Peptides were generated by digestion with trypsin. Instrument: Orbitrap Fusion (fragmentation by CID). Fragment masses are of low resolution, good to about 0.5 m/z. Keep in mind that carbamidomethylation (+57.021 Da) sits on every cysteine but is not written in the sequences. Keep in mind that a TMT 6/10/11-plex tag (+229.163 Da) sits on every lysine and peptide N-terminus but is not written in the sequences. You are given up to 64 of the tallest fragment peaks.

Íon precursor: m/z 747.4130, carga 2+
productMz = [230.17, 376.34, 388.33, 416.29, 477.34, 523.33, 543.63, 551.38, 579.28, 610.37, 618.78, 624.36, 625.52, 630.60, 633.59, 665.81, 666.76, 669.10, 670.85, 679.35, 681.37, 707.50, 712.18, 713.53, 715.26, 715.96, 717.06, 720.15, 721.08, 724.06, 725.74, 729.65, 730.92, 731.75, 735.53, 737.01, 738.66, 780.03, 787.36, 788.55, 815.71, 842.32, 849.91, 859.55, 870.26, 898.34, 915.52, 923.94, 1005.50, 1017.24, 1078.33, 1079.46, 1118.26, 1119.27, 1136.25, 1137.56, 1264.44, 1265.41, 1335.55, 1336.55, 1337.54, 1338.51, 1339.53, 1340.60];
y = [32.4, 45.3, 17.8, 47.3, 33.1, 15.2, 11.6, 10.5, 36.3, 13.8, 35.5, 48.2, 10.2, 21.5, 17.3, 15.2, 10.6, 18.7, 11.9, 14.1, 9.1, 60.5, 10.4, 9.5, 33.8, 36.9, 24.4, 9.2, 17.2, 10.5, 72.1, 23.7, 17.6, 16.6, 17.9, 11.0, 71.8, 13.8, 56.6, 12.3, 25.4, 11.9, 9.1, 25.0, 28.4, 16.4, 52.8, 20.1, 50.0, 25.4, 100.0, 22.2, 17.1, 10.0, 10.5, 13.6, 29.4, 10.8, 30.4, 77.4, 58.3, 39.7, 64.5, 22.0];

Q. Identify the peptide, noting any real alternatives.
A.
1) WYQYFTK - very high, 99%

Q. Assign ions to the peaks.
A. 1078.33 is y6 | 738.66 is parent-H2O++ | 707.50 is b3 | 787.36 is y4 | 915.52 is y5 | 624.36 is y3 | 416.29 is b1 | 376.34 is y1 | 579.28 is b2 | 477.34 is y2 | 870.26 is b4 | 1079.46 is y6 isotope | 388.33 is a1 | 679.35 is a3 | 788.55 is y4 isotope | 551.38 is a2 | 625.52 is y3 isotope

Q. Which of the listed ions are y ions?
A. y1, y2, y3, y4, y5 and y6.